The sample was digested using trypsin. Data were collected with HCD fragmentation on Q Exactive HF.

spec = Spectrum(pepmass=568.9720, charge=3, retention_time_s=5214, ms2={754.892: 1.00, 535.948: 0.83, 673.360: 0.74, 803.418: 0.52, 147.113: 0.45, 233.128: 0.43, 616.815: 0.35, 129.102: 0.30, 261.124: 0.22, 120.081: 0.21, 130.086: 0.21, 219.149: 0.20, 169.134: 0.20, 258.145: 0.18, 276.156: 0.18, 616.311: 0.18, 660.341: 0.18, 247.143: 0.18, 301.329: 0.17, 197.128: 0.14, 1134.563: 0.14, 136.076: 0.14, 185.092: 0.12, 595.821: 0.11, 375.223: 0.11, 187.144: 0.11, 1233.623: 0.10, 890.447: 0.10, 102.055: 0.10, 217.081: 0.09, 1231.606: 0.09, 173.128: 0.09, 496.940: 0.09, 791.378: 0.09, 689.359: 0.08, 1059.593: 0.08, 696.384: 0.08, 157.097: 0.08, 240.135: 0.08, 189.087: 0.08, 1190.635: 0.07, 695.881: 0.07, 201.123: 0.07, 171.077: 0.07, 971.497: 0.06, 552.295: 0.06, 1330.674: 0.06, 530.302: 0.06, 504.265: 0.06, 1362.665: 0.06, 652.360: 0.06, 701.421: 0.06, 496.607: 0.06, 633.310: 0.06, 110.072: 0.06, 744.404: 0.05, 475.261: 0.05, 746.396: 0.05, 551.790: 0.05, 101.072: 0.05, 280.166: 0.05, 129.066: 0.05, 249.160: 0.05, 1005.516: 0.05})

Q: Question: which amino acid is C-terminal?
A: K, that is, lysine.

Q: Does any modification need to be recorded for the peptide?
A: No, none.

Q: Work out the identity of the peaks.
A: y1 +K = 147.113, y2 +E = 276.156, y3 +V = 375.223, y4 +E = 504.265, y5 +E = 633.310, y6 +I = 746.396, y10^2 = 616.815, y11^2 +I = 673.360, y12^2 +Y = 754.892, y13^2 +P = 803.418, y13^3 = 535.948, b2 +VP = 197.128, b11 = 1330.674, y1-H2O = 129.102, y1-NH3 = 130.086, y2-H2O = 258.145, a2 = 169.134, int. PY-CO = 233.128, int. PY = 261.124, imm. Q = 101.072, imm. E = 102.055, imm. Y = 136.076

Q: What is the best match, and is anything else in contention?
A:
#1 VPYIVRQCIEEVEK, 99%